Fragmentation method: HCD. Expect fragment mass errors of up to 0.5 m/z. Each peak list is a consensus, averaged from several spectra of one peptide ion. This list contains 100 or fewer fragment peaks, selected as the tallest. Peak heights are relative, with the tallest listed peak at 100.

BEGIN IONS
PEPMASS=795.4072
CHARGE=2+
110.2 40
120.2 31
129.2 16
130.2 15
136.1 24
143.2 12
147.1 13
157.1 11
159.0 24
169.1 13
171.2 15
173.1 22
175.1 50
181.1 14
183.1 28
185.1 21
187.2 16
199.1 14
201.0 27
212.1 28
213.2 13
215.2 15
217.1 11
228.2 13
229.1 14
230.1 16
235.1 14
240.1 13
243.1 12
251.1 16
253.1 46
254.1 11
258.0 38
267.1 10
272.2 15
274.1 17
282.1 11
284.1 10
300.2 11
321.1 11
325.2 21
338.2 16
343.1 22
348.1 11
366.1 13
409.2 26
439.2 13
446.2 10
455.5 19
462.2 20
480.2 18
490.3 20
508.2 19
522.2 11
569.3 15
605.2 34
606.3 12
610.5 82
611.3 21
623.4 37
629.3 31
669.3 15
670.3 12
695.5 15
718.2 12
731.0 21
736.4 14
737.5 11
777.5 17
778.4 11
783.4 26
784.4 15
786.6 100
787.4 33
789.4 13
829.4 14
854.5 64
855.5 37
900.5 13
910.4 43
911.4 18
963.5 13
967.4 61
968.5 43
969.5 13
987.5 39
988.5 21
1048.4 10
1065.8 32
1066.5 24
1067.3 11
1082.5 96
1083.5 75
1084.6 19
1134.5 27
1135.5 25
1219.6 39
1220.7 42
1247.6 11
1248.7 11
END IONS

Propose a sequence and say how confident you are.
EAGLHDIANFIAYR
P(correct): 99%

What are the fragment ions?
y(1)+ = 175.1, y(2)+ = 338.2, y(3)+ = 409.2, y(4)+ = 522.2, y(5)+ = 669.3, y(6)+ = 783.4, y(7)+ = 854.5, y(8)+ = 967.4, y(9)+ = 1082.5, y(10)+ = 1219.6, y(10)++ = 610.5, y(12)++ = 695.5, y(13)++ = 731.0, b(2)+ = 201.0, b(3)+ = 258.0, b(5)+ = 508.2, b(6)+ = 623.4, b(7)+ = 736.4, y(2)-NH3+ = 321.1, b(2)-H2O+ = 183.1, b(3)-H2O+ = 240.1, b(5)-H2O+ = 490.3, b(6)-H2O+ = 605.2, b(7)-H2O+ = 718.2, b(8)-H2O+ = 789.4, a(2)+ = 173.1, a(3)+ = 230.1, a(4)+ = 343.1, a(5)+ = 480.2, precursor-H2O++ = 786.6, precursor-NH3++ = 787.4, Imm-H = 110.2, Imm-F = 120.2, Imm-Y = 136.1, b(6)-H2O+ iso1 = 606.3, y(6)+ iso1 = 784.4, y(7)+ iso1 = 855.5, y(8)+ iso1 = 968.5, y(9)+ iso1 = 1083.5

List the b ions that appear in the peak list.
b2, b3, b5, b6 and b7.